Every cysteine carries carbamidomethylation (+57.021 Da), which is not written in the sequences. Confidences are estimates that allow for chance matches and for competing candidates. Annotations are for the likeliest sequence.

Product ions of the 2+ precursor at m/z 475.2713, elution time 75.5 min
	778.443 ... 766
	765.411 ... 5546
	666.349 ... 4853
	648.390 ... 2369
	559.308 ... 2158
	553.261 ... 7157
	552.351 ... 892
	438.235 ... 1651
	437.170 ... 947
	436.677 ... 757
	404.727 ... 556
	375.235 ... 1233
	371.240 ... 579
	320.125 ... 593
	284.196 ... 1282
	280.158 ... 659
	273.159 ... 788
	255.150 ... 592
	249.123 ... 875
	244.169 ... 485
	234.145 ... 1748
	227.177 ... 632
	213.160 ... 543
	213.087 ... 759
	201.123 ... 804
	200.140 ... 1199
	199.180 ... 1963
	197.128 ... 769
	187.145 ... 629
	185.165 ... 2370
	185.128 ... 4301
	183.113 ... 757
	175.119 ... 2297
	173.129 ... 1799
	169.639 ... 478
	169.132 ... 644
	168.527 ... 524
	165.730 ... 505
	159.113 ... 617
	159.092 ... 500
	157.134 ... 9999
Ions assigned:
a2	157.134
y5	553.261
y7	765.411
y6	666.349
b2	185.128
int. IV-28	185.165
y2	234.145
y4	438.235
b3	284.196
int. N[+0.9840]GF	320.125
int. IV	213.160
Candidate: AIVIN[+0.9840]GFSK
Posterior probability: 99%
Elemental formula: C44H72N10O13
Theoretical neutral mass: 948.5280 Da
Precursor mass error: +0.0 ppm
Matched intensity: 58%
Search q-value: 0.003
Observed mass: 948.528 Da
Order not fixed by the main ion series: A1-I2, G6-F7, S8-K9

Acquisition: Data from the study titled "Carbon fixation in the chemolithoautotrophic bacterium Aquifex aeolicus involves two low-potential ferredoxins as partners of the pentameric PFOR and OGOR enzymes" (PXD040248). organism=Aquifex aeolicus. The sample: strain: VF5; material: cells; medium: SME mineral medium with H2/CO2 and thiosulfate; time: late exponential phase; extract: soluble fraction. The digestion used trypsin. Mass spectrometer: Q Exactive. Fragmentation method: HCD.